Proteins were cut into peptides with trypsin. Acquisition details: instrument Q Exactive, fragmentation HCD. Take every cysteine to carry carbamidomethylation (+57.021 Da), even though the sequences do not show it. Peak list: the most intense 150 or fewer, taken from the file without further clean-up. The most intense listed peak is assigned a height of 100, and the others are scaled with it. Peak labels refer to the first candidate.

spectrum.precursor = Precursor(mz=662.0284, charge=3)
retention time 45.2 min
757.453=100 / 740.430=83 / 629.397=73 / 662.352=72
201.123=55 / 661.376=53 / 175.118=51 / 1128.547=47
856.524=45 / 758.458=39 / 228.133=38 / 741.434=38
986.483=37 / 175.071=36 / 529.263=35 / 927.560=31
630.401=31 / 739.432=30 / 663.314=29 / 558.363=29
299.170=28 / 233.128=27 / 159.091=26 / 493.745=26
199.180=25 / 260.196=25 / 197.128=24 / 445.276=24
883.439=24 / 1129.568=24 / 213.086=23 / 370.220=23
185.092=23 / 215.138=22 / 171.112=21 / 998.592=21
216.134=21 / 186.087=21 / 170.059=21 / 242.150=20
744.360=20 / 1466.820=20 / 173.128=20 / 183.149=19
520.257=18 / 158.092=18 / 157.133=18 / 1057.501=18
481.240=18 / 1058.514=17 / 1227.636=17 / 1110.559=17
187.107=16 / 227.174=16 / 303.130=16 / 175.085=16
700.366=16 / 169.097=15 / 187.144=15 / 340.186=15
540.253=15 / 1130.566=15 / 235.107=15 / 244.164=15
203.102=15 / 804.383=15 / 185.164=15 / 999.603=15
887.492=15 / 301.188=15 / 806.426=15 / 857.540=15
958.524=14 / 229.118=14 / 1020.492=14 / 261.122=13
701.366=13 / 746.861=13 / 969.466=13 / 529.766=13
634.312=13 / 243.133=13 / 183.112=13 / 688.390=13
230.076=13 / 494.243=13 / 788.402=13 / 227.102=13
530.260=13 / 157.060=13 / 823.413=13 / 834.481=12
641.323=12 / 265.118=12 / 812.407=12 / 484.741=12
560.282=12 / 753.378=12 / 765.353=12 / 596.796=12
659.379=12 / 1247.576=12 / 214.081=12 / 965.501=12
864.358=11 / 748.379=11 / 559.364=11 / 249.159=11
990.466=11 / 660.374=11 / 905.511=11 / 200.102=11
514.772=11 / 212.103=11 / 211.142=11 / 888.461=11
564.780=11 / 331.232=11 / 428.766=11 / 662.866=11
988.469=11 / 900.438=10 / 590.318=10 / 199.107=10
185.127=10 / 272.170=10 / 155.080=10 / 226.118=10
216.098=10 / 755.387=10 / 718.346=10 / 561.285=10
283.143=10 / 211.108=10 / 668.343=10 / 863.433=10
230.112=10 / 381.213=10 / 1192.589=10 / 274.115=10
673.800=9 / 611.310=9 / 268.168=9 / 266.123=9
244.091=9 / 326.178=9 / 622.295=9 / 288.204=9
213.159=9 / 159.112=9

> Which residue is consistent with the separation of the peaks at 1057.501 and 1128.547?
That is a gap of 71.046, so it matches alanine (A) (residue mass 71.037).

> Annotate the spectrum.
y2 at 260.196, y3 at 331.232, y4 at 445.276, y5 at 558.363, y6 at 629.397, y7 at 757.453, y8 at 856.524, y8 2+ at 428.766, y9 at 927.560, y10 at 998.592, y14 at 1466.820, y18 2+ at 905.511, b2 at 175.071, b4 at 303.130, b8 at 744.360, b10 at 986.483, b10 2+ at 493.745, b11 at 1057.501, b11 2+ at 529.263, b12 at 1128.547, b12 2+ at 564.780, b13 at 1227.636, y7-NH3 at 740.430, b2-H2O at 157.060, b3-H2O at 214.081, b10-NH3 at 969.466, b10-H2O 2+ at 484.741, b11-H2O 2+ at 520.257, b12-H2O at 1110.559, SGA internal at 216.098, AAV internal at 242.150, AVQ internal at 299.170, PEI internal at 340.186, b10 2+ isotope at 494.243, b11 2+ isotope at 529.766, y5 isotope at 559.364, y6 isotope at 630.401, y7-NH3 isotope at 741.434, y7 isotope at 758.458, y10 isotope at 999.603

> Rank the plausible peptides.
SSGASKPEIEAAVQALNALK
Confidence in the match: very strong

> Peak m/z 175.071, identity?
m/z 175.071 is labelled b2, which refers to the first 2 residues (SS), charge 1+.

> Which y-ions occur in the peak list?
y2, y3, y4, y5, y6, y7, y8, y9, y10, y14 and y18.